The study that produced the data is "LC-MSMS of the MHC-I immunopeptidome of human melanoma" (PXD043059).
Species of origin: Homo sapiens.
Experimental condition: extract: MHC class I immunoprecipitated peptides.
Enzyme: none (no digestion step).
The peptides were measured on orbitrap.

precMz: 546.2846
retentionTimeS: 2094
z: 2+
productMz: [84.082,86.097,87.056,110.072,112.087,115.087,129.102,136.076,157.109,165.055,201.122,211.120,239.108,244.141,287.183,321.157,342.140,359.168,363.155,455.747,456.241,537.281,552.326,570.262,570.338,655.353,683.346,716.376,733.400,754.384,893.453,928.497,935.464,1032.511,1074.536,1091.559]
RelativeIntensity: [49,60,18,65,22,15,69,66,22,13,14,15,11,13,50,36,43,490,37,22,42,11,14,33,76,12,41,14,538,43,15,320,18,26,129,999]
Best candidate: RSDPNLARY, 99%
Modified residues: none; Elemental formula: C46H74N16O15; Precursor neutral mass: 1090.555 Da
Explained peaks:
86.097 → L/I immonium
87.056 → N immonium
112.087 → R-NH3 immonium
136.076 → Y immonium
244.141 → b2+
321.157 → y2-NH3+
342.140 → b3-NH3+
359.168 → b3+
455.747 → b8++
537.281 → p-H2O++
552.326 → int(PNLAR)
570.262 → b5+
655.353 → a6+
683.346 → b6+
716.376 → y6-NH3+
733.400 → y6+
754.384 → b7+
893.453 → b8-NH3+
935.464 → y8+
1091.559 → p+